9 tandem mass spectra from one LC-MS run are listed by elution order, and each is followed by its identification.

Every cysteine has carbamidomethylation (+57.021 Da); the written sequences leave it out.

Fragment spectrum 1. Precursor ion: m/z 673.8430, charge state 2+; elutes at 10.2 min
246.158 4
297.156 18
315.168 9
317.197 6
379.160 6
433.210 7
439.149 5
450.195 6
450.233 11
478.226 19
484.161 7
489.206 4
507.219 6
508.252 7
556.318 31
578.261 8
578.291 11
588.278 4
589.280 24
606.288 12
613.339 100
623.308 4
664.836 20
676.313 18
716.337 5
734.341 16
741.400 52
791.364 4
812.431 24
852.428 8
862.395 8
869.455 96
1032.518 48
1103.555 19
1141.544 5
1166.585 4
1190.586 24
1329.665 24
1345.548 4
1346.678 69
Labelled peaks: 246.16 [y2 +AR], 317.20 [y3 +A], 556.32 [y6 +PAA], 613.34 [y7 +G], 741.40 [y8 +Q], 812.43 [y9 +A], 869.46 [y10 +G], 1032.52 [y11 +Y], 1103.56 [y12 +A], 1190.59 [y13 +S], 315.17 [b4], 478.23 [b5 +Y], 606.29 [b7 +GA], 734.34 [b8 +Q], 791.36 [b9 +G], 852.43 [y10-NH3], 508.25 [y11-NH3++], 297.16 [b4-H2O], 588.28 [b7-H2O], 716.34 [b8-H2O], 450.23 [a5], 578.29 [a7], 664.84 [parent-H2O++], 1346.68 [parent], 379.16 [internal SAYG]
Peptide: GVSAYGAQGPAAAAR, 99%
Elemental formula: C57H91N19O19

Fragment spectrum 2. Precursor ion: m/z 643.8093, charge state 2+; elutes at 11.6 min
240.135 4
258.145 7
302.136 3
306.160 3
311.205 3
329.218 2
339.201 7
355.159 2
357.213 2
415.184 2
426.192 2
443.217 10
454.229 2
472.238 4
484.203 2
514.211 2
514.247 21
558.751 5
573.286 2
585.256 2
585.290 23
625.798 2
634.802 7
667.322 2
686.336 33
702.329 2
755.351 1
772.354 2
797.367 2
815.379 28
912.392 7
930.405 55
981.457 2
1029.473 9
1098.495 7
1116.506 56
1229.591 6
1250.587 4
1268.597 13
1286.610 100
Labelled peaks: 306.16 [y2 +MR], 443.22 [y3 +H], 514.25 [y4 +A], 585.29 [y5 +A], 686.34 [y6 +T], 815.38 [y7 +E], 930.41 [y8 +D], 1029.47 [y9 +V], 1116.51 [y10 +S], 558.75 [y10++], 1229.59 [y11 +L], 258.15 [b3 +GLS], 357.21 [b4 +V], 472.24 [b5 +D], 702.33 [b7 +ET], 981.46 [b10 +AAH], 426.19 [y3-NH3], 797.37 [y7-H2O], 912.39 [y8-H2O], 1098.50 [y10-H2O], 240.14 [b3-H2O], 339.20 [b4-H2O], 454.23 [b5-H2O], 755.35 [b8-H2O], 329.22 [a4], 634.80 [parent-H2O++], 1286.61 [parent], 302.14 [internal SVD]
Peptide: GLSVDETAAHMR, 99%
Elemental formula: C52H87N17O19S

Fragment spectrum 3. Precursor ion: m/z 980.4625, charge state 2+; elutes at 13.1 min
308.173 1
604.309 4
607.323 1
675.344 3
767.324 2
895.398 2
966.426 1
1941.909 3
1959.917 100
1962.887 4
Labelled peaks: 604.31 [y5], 675.34 [y6 +A], 308.17 [b3 +LGH], 767.32 [b7], 895.40 [b8 +Q], 966.43 [b9 +A], 1959.92 [parent]
Peptide: LGHNETDQAAFTAPMQTK, 90%
Elemental formula: C83H130N24O29S

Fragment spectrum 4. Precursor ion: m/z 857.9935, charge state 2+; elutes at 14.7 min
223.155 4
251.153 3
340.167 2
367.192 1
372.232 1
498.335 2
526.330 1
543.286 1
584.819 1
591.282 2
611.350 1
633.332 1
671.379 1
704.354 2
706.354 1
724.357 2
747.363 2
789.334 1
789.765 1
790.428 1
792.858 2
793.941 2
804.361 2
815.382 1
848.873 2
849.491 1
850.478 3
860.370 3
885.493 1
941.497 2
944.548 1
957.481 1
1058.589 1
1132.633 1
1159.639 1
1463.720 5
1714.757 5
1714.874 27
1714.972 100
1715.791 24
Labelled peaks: 944.55 [y9], 1132.63 [y11 +ST], 793.94 [y17++], 526.33 [b6], 1058.59 [b12], 671.38 [b15++ +LGI], 498.34 [a6], 849.49 [parent-NH3++], 1714.97 [parent]
Peptide: KLAAAAGSTVTSLGIAQR, 90%
Elemental formula: C73H131N23O24

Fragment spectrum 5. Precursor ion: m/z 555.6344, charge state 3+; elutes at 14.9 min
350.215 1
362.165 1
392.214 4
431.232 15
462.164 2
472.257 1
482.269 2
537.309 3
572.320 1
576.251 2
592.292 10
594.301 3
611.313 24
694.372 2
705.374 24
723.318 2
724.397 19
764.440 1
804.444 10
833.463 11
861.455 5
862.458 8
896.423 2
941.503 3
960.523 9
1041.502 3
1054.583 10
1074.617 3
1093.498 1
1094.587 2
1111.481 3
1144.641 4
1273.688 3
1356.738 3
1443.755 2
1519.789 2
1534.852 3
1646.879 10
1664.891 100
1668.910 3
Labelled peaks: 392.21 [y4], 592.29 [y6 +AE], 705.37 [y7 +L], 804.44 [y8 +V], 941.50 [y9 +H], 1054.58 [y10 +L], 611.31 [b5], 724.40 [b6 +L], 861.46 [b7 +H], 431.23 [b7++], 960.52 [b8 +V], 537.31 [b9++ +L], 1144.64 [b10 +A], 1273.69 [b11 +E], 472.26 [b8-NH3++], 1443.76 [b13-H2O], 833.46 [a7], 1664.89 [parent], 482.27 [internal LRPD]
Peptide: ELRPDLHVLAETSGK, 99%
Elemental formula: C72H121N21O24

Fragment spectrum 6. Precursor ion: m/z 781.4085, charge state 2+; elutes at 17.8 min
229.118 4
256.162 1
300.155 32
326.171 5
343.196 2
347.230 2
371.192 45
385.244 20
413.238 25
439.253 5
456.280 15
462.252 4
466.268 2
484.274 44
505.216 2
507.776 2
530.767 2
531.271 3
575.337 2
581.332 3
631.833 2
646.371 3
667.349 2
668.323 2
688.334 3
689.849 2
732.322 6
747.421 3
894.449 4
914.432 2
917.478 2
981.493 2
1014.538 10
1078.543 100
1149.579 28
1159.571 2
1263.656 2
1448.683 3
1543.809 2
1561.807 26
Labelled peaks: 347.23 [y3 +SIK], 462.25 [y4 +D], 575.34 [y5 +L], 646.37 [y6 +A], 747.42 [y7 +T], 894.45 [y8 +M[Oxidation]], 981.49 [y9 +S], 1078.54 [y10 +P], 1149.58 [y11 +A], 631.83 [y12++ +L], 300.16 [b3 +IAD], 413.24 [b4 +L], 484.27 [b5 +A], 581.33 [b6 +P], 1014.54 [y10-CH4SO], 530.77 [y10-H2O++], 531.27 [y10-NH3++], 466.27 [b5-H2O], 385.24 [a4], 456.28 [a5], 1561.81 [parent], 229.12 [internal DL], 371.19 [internal ADLA]
Peptide: IADLAPSM[Oxidation]TALDSIK, 98%
Elemental formula: C67H116N16O24S

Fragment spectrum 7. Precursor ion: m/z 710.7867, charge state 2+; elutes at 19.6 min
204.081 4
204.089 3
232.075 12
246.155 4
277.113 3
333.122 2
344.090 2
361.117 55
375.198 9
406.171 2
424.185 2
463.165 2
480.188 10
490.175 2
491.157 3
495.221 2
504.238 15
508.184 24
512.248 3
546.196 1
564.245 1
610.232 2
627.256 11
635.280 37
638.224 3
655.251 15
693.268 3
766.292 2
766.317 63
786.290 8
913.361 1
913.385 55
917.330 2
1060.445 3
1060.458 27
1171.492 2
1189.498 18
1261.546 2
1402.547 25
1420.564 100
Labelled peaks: 246.16 [y2 +AR], 375.20 [y3 +E], 504.24 [y4 +E], 635.28 [y5 +M], 766.32 [y6 +M], 913.39 [y7 +F], 1060.46 [y8 +F], 1189.50 [y9 +E], 232.08 [b2 +CA], 361.12 [b3 +E], 508.18 [b4 +F], 655.25 [b5 +F], 786.29 [b6 +M], 917.33 [b7 +M], 1171.49 [y9-H2O], 490.18 [b4-H2O], 204.08 [a2], 333.12 [a3], 480.19 [a4], 627.26 [a5], 1420.56 [parent], 424.19 [internal EFF], 495.22 [internal AEFF]
Peptide: CAEFFMMEEAR, 99%
Elemental formula: C60H89N15O19S3

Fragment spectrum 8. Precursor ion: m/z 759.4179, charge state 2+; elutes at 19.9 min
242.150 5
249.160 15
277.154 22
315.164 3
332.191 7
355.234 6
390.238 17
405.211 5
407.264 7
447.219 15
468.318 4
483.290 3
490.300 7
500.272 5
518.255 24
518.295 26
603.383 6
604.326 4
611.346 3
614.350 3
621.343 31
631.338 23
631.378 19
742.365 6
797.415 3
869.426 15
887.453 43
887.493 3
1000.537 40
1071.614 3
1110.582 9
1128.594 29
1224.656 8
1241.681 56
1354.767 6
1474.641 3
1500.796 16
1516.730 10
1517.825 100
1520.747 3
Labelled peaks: 332.19 [y3 +QGK], 447.22 [y4 +D], 518.26 [y5 +A], 631.34 [y6 +L], 887.45 [y8 +QQ], 1000.54 [y9 +I], 1128.59 [y10 +Q], 1241.68 [y11 +L], 621.34 [y11++], 1354.77 [y12 +L], 277.15 [b2 +YL], 390.24 [b3 +L], 518.30 [b4 +Q], 631.38 [b5 +I], 887.49 [b7 +QQ], 1071.61 [b9 +LA], 315.16 [y3-NH3], 742.37 [y7-NH3], 1110.58 [y10-H2O], 1224.66 [y11-NH3], 614.35 [b5-NH3], 249.16 [a2], 490.30 [a4], 603.38 [a5], 1517.83 [parent], 242.15 [internal LQ], 355.23 [internal LLQ], 468.32 [internal LLQI], 483.29 [internal LQIQ]
Peptide: YLLQIQQLADQGK, 99%
Elemental formula: C68H112N18O21

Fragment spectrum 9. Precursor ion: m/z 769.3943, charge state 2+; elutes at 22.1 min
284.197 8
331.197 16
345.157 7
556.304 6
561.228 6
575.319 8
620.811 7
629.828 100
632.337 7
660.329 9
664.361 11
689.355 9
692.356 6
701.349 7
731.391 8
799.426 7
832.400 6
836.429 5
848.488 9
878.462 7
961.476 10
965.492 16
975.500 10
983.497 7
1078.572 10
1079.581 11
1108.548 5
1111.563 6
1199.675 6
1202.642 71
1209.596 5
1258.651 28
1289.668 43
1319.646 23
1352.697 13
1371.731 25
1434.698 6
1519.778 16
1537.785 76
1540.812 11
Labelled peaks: 331.20 [y3 +PSK], 632.34 [y6 +PGF], 689.36 [y7 +G], 836.43 [y8 +F], 983.50 [y9 +F], 1111.56 [y10 +Q], 1352.70 [y12 +LQ], 965.49 [y9-H2O], 832.40 [b7-NH3], 1537.79 [parent]
Peptide: NALQQFFGPGFPSK, 90%
Elemental formula: C73H104N18O19

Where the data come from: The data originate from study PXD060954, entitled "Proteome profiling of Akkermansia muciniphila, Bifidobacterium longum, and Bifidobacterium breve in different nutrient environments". Species sampled: Akkermansia muciniphila ATCC BAA-835. Peptides were produced with trypsin as the protease. The peptides were measured on timsTOF Pro.